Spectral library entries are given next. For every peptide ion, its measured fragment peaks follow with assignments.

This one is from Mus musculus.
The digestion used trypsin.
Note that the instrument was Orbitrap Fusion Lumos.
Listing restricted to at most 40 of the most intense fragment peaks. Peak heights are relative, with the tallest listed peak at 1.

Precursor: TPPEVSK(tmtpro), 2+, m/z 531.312
110.071 = 0.211
136.075 = 0.071
153.102 = 0.093
155.081 = 0.078
158.092 = 0.065
171.112 = 0.991 [a2]
175.119 = 0.144
195.112 = 0.085 [int(PP)]
199.107 = 0.657 [b2]
201.123 = 0.049
227.102 = 0.581 [int(PE)]
230.170 = 0.327
272.171 = 0.058
278.149 = 0.083 [b3-H2O]
296.160 = 0.092 [b3]
305.214 = 0.298 [tag ion]
323.224 = 0.108
324.155 = 0.160 [int(PPE)]
326.171 = 0.119 [int(PEV)]
388.287 = 0.170
395.228 = 0.060
423.223 = 0.058 [int(PPEV)]
425.202 = 0.051 [b4]
432.262 = 0.202 [y5²⁺]
451.319 = 0.598 [y1]
480.787 = 0.380 [y6²⁺]
508.341 = 0.057
538.351 = 1.000 [y2]
548.371 = 0.060
634.352 = 0.053
637.419 = 0.710 [y3]
709.395 = 0.071
748.451 = 0.082 [y4-H2O]
766.461 = 0.331 [y4]
805.451 = 0.066
806.448 = 0.170
824.407 = 0.075
842.515 = 0.057
863.513 = 0.769 [y5]
905.509 = 0.051
Est. probability: 99%

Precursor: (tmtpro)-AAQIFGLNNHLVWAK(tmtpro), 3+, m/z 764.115
110.071 = 0.462 [imm H]
120.080 = 0.336 [imm F]
136.075 = 0.172
175.119 = 0.135
230.170 = 0.362
305.214 = 0.363 [tag ion]
323.224 = 0.199
376.251 = 0.198 [b1]
388.287 = 0.159
447.288 = 0.166 [b2]
451.319 = 1.000 [y1]
522.356 = 0.562 [y2]
548.373 = 0.164
575.346 = 0.495 [b3]
599.317 = 0.154
607.335 = 0.147
623.403 = 0.118
678.372 = 0.588
688.430 = 0.495 [b4]
707.346 = 0.113
708.435 = 0.537 [y3]
730.357 = 0.280
778.382 = 0.099
807.503 = 0.445 [y4]
835.498 = 0.351 [b5]
843.441 = 0.122
876.472 = 0.127 [b13-NH3²⁺]
892.519 = 0.427 [b6]
920.586 = 0.162 [y5]
952.445 = 0.177
1005.602 = 0.146 [b7]
1057.535 = 0.158
1119.645 = 0.130 [b8]
1233.687 = 0.260 [b9]
1325.728 = 0.255
1342.751 = 0.196 [a10]
1370.747 = 0.328 [b10]
1371.793 = 0.104
1438.809 = 0.101 [y10-NH3]
1483.832 = 0.118 [b11]
Est. probability: 99%

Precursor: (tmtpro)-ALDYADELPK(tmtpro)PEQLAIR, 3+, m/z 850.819
110.071 = 0.347
120.080 = 0.532
136.075 = 0.532 [imm Y]
155.081 = 0.374
175.119 = 0.505 [y1]
230.170 = 0.674
249.123 = 0.233
274.155 = 0.173
302.149 = 0.383
305.214 = 0.709 [tag ion]
323.224 = 0.383
348.256 = 0.210 [a1]
355.160 = 0.183 [int(PEQ)]
376.251 = 0.464 [b1]
388.287 = 0.411
418.298 = 0.183
451.319 = 0.875
461.304 = 0.301
489.335 = 0.192 [b2]
530.361 = 0.177
548.373 = 0.182
566.346 = 0.248
600.382 = 0.392 [y5]
604.362 = 0.949 [b3]
736.453 = 0.190
767.425 = 0.327 [b4]
826.477 = 0.309 [y7]
827.480 = 0.510
946.587 = 0.246
953.487 = 0.197 [b6]
954.491 = 0.391
1082.530 = 0.495 [b7]
1121.590 = 0.185
1200.710 = 0.447
1313.793 = 0.200
1355.830 = 0.383 [y9]
1356.832 = 1.000
1442.835 = 0.332
1792.961 = 0.269
2396.321 = 0.326
Est. probability: 99%